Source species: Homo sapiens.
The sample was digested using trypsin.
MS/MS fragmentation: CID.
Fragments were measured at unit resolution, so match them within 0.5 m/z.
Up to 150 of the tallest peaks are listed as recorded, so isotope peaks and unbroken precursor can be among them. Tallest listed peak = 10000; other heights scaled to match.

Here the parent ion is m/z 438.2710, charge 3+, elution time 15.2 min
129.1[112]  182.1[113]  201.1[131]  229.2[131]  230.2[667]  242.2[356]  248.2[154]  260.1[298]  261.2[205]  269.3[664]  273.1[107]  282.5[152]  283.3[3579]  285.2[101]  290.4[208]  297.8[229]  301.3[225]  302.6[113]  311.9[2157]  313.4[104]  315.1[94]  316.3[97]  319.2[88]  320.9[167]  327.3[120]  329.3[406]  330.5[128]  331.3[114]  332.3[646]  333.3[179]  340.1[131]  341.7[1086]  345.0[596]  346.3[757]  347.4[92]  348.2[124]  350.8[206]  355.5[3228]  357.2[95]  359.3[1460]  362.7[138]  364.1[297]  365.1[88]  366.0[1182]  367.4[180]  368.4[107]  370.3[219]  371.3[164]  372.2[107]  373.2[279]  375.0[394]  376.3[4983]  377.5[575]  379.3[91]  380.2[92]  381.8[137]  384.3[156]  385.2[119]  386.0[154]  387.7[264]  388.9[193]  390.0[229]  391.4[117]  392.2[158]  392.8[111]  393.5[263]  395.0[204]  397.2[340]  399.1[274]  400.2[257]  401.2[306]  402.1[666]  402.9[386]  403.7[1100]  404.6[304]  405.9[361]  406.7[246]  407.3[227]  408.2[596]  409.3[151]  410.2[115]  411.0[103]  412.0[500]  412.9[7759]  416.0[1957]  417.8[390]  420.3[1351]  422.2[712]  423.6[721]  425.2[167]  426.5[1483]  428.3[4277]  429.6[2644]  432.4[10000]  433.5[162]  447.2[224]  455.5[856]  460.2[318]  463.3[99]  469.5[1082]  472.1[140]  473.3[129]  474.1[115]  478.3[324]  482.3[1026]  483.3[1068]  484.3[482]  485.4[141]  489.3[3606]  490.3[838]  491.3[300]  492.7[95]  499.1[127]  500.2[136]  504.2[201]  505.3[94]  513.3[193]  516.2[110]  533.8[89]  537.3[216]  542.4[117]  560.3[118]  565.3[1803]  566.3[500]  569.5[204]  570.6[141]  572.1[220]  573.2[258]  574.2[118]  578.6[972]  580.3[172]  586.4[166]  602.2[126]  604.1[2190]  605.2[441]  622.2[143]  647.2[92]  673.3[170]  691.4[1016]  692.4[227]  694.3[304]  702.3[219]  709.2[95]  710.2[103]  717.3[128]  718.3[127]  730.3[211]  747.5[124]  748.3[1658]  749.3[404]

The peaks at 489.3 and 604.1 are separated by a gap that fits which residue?
The gap is 114.8, which matches aspartate (D), residue mass 115.0.

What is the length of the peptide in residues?
8 amino acid residues.

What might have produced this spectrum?
(+229.16)-VVHGSDLK(+229.16) (99%)

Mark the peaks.
283.3 (b3(2+)); 311.9 (b4(2+)); 355.5 (b5(2+)); 359.3 (y1-NH3); 376.3 (y1); 377.5 (y1 13C); 403.7 (b6-H2O(2+)); 412.9 (b6(2+)); 428.3 (b2); 432.4 (prec-H2O(3+)); 469.5 (b7(2+)); 489.3 (y2); 490.3 (y2 13C); 565.3 (b3); 566.3 (b3 13C); 604.1 (y3); 605.2 (y3 13C); 691.4 (y4); 692.4 (y4 13C); 748.3 (y5); 749.3 (y5 13C)

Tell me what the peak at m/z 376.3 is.
m/z 376.3 represents y1, namely the last residue (K), charge 1+.

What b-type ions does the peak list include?
b2, b3, b4, b5, b6 and b7.

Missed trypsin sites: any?
No missed cleavages.

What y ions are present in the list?
y1, y2, y3, y4 and y5.